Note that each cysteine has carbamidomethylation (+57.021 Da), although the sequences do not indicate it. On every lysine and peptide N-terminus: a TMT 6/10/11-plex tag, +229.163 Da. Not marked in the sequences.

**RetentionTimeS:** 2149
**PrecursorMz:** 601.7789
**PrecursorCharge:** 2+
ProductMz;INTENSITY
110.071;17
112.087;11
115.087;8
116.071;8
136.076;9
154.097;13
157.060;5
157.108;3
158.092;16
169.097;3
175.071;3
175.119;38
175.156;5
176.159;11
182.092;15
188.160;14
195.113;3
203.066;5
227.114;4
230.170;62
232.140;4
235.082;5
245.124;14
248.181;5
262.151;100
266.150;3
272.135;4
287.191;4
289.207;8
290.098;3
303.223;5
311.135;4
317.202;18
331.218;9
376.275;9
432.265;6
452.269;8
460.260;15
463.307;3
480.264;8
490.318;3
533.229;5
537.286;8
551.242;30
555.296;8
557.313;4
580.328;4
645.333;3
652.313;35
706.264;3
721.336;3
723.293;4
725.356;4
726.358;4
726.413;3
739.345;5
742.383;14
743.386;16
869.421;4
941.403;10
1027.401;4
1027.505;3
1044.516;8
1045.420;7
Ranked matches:
1) SYGN[+0.9840]SSDSR - firm
Mass error: +1.5 ppm
Matched intensity: 61%
Source protein: Selenoprotein K (SELENOK, Q9Y6D0)
Protein positions: 51-59
Order not fixed by the main ion series: S6-D7
Peaks accounted for: 112.087 [imm. R-NH3], 136.076 [imm. Y], 157.060 [internal SS-H2O], 157.108 [y1-H2O+], 158.092 [y1-NH3+], 175.071 [internal SS], 175.119 [y1+], 203.066 [internal N[+0.9840]S], 230.170 [whole tag], 245.124 [y2-NH3+], 262.151 [y2+], 289.207 [a1+], 290.098 [internal N[+0.9840]SS], 317.202 [b1+], 452.269 [a2+], 480.264 [b2+], 533.229 [y5-H2O+], 537.286 [b3+], 551.242 [y5+], 652.313 [b4+], 706.264 [y7-NH3+], 721.336 [b5-H2O+], 723.293 [y7+], 739.345 [b5+], 941.403 [b7+]

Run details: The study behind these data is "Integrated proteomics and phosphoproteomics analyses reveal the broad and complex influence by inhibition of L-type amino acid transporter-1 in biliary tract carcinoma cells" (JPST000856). The origin of the sample is Homo sapiens. The sample: strain: KKU-213; material: biliary tract cancer cells; extract: whole proteome. Digestion enzyme: trypsin. The instrument was Q Exactive.